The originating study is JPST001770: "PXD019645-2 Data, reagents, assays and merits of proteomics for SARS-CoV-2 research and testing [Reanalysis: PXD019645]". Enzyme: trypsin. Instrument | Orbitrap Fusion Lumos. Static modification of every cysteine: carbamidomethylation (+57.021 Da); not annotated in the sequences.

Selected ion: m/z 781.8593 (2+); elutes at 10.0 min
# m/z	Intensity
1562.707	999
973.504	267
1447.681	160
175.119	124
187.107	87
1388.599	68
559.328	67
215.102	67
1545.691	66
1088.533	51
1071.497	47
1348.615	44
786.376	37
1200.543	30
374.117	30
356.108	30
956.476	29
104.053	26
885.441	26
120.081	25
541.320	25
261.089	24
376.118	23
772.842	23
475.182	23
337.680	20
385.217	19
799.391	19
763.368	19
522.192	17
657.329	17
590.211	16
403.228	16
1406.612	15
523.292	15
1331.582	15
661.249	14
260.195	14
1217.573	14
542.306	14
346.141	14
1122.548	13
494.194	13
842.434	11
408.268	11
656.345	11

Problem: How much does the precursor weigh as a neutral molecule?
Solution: Using (m/z − 1.00728) × 2, the mass is 1561.704 Da.

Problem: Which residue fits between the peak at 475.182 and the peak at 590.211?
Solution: The step is 115.029; aspartate (D) has residue mass 115.027 and matches it.

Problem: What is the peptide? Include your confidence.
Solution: DVMEDAVEDRLDR
Posterior probability: 99%

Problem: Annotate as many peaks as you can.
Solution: 104.05 [M immonium], 175.12 [y1+], 187.11 [a2+], 215.10 [b2+], 261.09 [internal ME], 346.14 [b3+], 376.12 [internal MED], 385.22 [y3-H2O+], 403.23 [y3+], 475.18 [b4+], 541.32 [y4-H2O+], 542.31 [y4-NH3+], 559.33 [y4+], 590.21 [b5+], 656.35 [y5-H2O+], 657.33 [y5-NH3+], 661.25 [b6+], 786.38 [y6-NH3+], 885.44 [y7-NH3+], 956.48 [y8-NH3+], 973.50 [y8+], 1071.50 [y9-NH3+], 1088.53 [y9+], 1200.54 [y10-NH3+], 1217.57 [y10+], 1331.58 [y11-NH3+], 1348.62 [y11+], 1388.60 [b12+], 1447.68 [y12+], 1562.71 [p+]